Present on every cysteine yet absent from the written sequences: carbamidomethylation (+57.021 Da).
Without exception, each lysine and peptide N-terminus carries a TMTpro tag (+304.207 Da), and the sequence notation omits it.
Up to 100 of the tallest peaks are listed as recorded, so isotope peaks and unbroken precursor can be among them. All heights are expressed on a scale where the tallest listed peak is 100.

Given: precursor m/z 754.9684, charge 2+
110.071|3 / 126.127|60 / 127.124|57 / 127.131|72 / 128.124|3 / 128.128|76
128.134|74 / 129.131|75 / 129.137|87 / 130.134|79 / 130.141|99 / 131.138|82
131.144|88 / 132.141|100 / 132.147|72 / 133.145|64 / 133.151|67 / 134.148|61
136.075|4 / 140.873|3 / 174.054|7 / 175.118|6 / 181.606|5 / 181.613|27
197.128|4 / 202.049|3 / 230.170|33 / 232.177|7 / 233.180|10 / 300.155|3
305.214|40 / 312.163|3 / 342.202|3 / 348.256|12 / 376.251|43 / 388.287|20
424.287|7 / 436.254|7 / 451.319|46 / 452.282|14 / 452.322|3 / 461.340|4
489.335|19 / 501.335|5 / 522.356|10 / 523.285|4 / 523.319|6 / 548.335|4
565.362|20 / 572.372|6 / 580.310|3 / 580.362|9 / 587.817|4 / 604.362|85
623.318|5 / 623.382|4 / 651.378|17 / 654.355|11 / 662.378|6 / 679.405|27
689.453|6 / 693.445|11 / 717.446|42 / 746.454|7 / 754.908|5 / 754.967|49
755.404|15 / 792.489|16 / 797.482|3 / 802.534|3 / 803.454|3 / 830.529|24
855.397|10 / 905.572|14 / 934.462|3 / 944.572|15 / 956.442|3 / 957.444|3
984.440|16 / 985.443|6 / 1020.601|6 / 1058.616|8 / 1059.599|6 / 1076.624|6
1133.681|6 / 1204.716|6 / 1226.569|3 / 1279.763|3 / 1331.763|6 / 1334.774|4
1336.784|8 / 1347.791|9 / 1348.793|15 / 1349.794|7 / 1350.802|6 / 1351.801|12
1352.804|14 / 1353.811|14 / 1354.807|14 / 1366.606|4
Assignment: ALDLLNNK
Match confidence: confident, 99%
Also possible: n/a
Modifications: only the fixed ones
Chemical formula: C55[13C]14H119N13[15N]4O19
Theoretical neutral mass: 1507.9219 Da
Matched intensity: 79%
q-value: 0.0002
Organism: Homo sapiens
Peak identities:
126.127	reporter ion
127.124	reporter ion
127.131	reporter ion
128.124	reporter ion
128.128	reporter ion
128.134	reporter ion
129.131	reporter ion
129.137	reporter ion
130.134	reporter ion
130.141	reporter ion
131.138	reporter ion
131.144	reporter ion
132.141	reporter ion
132.147	reporter ion
133.145	reporter ion
133.151	reporter ion
134.148	reporter ion
305.214	cleaved tag
342.202	internal-LDL
348.256	a1
376.251	b1
451.319	y1
452.322	y1 isotope
461.340	a2
489.335	b2
548.335	y2-NH3
565.362	y2
604.362	b3
662.378	y3-NH3
679.405	y3
689.453	a4
717.446	b4
746.454	parent-NH3^2
754.967	parent^2
792.489	y4
802.534	a5
830.529	b5
905.572	y5
944.572	b6
1020.601	y6
1058.616	b7
1133.681	y7

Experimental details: In terms of species, the sample is from Homo sapiens. Experimental condition: material: Merkel cell carcinoma cells. Proteolysis was carried out with trypsin. Measured on Orbitrap Eclipse (HCD).